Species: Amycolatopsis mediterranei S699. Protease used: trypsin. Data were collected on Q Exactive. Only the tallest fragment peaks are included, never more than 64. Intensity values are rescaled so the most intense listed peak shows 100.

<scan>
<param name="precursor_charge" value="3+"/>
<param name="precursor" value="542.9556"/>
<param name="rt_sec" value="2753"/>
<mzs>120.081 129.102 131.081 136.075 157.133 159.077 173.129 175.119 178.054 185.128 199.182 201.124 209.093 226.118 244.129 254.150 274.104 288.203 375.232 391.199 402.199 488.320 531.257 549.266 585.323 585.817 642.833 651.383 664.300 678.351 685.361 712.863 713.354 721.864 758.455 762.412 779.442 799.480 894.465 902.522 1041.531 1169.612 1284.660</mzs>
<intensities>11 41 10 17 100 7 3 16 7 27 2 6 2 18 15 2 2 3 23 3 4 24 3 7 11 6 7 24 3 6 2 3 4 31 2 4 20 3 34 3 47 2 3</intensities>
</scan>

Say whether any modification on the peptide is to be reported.
The answer is no.

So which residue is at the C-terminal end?
Arginine [R].

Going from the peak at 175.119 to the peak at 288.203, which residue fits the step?
The residue matching the gap of 113.084 is leucine or isoleucine (L/I), residue mass 113.084.

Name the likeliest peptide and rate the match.
ALSADKFDQYLSLR
Certainty: firm, 99%

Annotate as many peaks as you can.
175.119 is y_1, 288.203 is y_2, 375.232 is y_3, 488.320 is y_4, 651.383 is y_5, 779.442 is y_6, 894.465 is y_7, 1041.531 is y_8, 585.323 is y_9²⁺, 1284.660 is y_10, 642.833 is y_10²⁺, 678.351 is y_11²⁺, 721.864 is y_12²⁺, 185.128 is b_2, 762.412 is y_6-NH3, 712.863 is y_12-H2O²⁺, 713.354 is y_12-NH3²⁺, 254.150 is b_3-H2O, 157.133 is a_2, 131.081 is SA-CO internal, 159.077 is SA internal, 173.129 is LS-CO internal, 201.124 is LS internal, 244.129 is DK internal, 274.104 is SAD internal, 391.199 is DKF internal, 402.199 is SADK internal, 120.081 is imm. F, 136.075 is imm. Y

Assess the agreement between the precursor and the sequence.
Calculated m/z 542.9544 implies an error of +2.2 ppm.

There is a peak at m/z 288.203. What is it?
The ion y_2 accounts for m/z 288.203: the last 2 residues (LR), charge 1+.